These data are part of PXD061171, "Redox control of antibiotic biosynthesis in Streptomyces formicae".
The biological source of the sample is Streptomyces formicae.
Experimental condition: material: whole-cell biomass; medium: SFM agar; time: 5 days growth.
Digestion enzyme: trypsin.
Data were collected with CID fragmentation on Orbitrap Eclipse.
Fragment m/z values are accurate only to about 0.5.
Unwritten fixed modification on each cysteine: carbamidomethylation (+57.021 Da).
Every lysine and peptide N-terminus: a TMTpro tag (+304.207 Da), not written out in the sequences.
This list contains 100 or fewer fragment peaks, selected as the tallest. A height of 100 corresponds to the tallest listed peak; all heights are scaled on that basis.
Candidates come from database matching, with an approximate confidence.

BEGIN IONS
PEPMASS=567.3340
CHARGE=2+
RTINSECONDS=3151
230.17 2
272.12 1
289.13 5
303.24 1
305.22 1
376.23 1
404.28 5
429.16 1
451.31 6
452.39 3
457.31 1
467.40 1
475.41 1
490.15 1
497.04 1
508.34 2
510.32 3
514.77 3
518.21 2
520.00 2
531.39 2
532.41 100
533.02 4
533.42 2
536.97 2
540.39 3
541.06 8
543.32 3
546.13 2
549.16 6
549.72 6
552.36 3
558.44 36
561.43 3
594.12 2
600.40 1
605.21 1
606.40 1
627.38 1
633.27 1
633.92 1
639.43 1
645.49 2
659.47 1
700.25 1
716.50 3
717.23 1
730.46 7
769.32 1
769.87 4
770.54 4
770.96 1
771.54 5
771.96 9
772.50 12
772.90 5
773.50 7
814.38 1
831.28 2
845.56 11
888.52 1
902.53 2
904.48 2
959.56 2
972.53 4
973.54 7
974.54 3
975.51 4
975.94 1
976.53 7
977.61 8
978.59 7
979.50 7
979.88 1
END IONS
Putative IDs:
* VAGLAEGGR, confident
Modifications: only the fixed ones
Elemental formula: C42[13C]7H85N13[15N]2O15
Monoisotopic mass: 1132.6525 Da
Mass error: +0.8 ppm
Cleavages seen: 4 of 8
Protein match: Transamidase GatB domain protein (KY5_4329, A0A291QCX2)
Residues whose order the peaks leave open: A2-G3, L4-A5, G7-R9
Annotated peaks: 289.13 is y3; 404.28 is b1; 532.41 is b3; 558.44 is p-H2O(2+); 716.50 is b5; 730.46 is y8; 845.56 is b6